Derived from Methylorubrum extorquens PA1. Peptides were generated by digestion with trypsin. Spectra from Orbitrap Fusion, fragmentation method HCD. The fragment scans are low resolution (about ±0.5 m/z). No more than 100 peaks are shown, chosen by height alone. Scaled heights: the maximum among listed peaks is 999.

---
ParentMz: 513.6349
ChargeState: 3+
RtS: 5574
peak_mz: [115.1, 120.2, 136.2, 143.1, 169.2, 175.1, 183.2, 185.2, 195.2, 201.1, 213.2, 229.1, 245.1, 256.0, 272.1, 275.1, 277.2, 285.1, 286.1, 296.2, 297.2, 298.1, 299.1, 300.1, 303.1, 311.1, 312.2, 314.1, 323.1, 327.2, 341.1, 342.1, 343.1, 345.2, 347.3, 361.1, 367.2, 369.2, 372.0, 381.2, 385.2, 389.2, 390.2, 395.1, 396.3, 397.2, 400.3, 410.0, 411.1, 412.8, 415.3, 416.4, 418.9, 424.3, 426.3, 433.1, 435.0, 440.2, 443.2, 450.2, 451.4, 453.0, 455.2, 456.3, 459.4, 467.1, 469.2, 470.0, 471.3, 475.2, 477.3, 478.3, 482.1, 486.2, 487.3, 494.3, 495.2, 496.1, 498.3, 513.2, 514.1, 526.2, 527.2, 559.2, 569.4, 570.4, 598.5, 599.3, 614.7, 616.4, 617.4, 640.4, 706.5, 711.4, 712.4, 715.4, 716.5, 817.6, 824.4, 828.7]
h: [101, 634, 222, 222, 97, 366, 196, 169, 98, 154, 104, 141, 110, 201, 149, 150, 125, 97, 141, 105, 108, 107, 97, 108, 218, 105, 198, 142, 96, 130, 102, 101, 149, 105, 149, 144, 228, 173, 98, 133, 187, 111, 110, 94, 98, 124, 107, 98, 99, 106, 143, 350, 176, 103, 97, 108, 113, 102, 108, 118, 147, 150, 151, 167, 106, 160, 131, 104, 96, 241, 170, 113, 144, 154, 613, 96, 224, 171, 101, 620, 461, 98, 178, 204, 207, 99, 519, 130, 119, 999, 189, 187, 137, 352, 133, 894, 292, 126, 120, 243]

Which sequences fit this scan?
* AALAEAALIVEAIQR: 0.99

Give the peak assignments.
115.1 a2
143.1 b2
175.1 y1
303.1 y2
327.2 b4
412.8 b9^2+
416.4 y3
456.3 b5
471.3 y8^2+
487.3 y4
598.5 b7
599.3 b7 M+1
616.4 y5
617.4 y5 M+1
711.4 b8
712.4 b8 M+1
715.4 y6
716.5 y6 M+1
824.4 b9
828.7 y7

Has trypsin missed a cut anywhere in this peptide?
Missed cleavages: none.

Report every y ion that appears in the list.
y1, y2, y3, y4, y5, y6, y7 and y8.

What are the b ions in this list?
b2, b4, b5, b7, b8 and b9.